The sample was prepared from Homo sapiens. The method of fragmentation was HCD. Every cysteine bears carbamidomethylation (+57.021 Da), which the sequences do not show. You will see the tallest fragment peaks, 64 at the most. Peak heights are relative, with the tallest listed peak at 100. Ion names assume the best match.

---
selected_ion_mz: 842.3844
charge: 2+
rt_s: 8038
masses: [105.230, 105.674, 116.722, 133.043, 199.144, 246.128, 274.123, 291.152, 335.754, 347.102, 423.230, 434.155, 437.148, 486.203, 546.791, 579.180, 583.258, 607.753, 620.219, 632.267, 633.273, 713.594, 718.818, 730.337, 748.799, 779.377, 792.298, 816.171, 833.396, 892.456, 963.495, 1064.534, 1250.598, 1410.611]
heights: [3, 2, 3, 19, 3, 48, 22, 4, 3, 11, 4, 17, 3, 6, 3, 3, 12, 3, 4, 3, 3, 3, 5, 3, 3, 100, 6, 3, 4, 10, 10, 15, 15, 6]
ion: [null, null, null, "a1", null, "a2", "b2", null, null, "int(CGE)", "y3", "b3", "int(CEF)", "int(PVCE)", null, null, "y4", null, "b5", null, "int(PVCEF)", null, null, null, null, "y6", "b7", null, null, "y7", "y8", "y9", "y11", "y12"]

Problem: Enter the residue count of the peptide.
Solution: Residues: 14.

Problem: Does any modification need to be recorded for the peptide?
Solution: No.

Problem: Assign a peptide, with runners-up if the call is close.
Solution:
- CLCGETAIPVCEFK, 99%

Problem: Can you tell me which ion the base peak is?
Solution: The peak at m/z 779.377 is the ion y6, which here means the last 6 residues (PVCEFK), charge 1+.

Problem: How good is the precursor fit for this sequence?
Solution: Theoretical m/z 842.3806; mass error +4.5 ppm.

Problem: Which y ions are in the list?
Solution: y3, y4, y6, y7, y8, y9, y11 and y12.

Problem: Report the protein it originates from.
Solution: Receptor-type tyrosine-protein phosphatase kappa (PTPRK, Q15262), residues 1142 to 1155.